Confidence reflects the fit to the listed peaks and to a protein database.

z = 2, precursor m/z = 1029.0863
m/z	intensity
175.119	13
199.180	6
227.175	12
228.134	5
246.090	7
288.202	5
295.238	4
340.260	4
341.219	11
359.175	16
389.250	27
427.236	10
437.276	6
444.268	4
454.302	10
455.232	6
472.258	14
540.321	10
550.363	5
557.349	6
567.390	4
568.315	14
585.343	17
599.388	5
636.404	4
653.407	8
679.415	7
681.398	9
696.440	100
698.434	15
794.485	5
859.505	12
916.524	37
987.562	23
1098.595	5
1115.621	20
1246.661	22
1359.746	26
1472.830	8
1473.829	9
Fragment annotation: {"175.119": "y1", "288.202": "y2", "389.250": "y3", "599.388": "y5", "696.440": "y6", "859.505": "y7", "916.524": "y8", "987.562": "y9", "1115.621": "y10", "1246.661": "y11", "1359.746": "y12", "1472.830": "y13", "227.175": "b2", "472.258": "b4", "585.343": "b5", "679.415": "y6-NH3", "1098.595": "y10-NH3", "455.232": "b4-NH3", "568.315": "b5-NH3", "681.398": "b6-NH3", "794.485": "b7-NH3", "199.180": "a2", "557.349": "a5", "228.134": "int(NL)", "246.090": "int(MN)", "340.260": "int(LIL)", "341.219": "int(NLI)", "359.175": "int(LMN)", "454.302": "int(NLIL)", "1473.829": "y13 isotope"}
Rank 1: LLMNLILMQAGYPPITIR
Assignment confidence: near certain
Modified residues: none; Calculated monoisotopic mass: 2056.1577 Da; Bond coverage: 14 of 17; From protein: Protein adenylyltransferase FICD (FICD, Q9BVA6); Location: 375-392; Observed mass: 2056.158 Da; Order not shown by the fragments: M3-N4, P14-I15

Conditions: Source species: Homo sapiens. Conditions of this sample: method: LC-MS/MS Q Exactive. Digestion was done with trypsin. Note that fragmentation was by HCD.